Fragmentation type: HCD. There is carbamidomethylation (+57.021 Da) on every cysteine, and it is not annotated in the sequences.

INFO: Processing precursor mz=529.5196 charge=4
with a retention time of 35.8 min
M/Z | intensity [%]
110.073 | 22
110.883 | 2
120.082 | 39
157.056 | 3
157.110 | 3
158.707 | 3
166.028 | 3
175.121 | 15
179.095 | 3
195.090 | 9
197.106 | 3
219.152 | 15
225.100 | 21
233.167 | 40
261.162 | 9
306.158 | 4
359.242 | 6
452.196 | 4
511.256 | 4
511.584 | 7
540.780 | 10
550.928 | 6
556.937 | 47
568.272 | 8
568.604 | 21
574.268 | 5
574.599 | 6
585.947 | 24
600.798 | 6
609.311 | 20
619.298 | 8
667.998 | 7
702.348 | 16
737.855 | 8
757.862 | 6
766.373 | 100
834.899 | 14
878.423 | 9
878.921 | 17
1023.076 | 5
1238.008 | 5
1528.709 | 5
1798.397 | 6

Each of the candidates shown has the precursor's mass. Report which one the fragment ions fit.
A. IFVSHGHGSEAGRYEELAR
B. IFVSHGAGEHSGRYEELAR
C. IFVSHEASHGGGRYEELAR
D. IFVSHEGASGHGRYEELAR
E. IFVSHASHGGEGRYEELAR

IFVSHGAGEHSGRYEELAR, listed as B. Series b and y, matched ions: 12 for A, 15 for B, 11 for C, 11 for D and 11 for E.

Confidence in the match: very high
Ion assignments:
110.073,immonium H
120.082,immonium F
157.110,y1-H2O
175.121,y1
195.090,int(HG)
197.106,int(SH-CO)
225.100,int(SH)
233.167,a2
261.162,b2
359.242,y3
511.256,y14+++
540.780,y9++
556.937,y15+++
585.947,y16+++
600.798,y10-NH3++
609.311,y10++
667.998,y18+++
702.348,y12++
737.855,y13++
757.862,y14-NH3++
766.373,y14++
834.899,y15++
878.423,y16++
878.921,b16++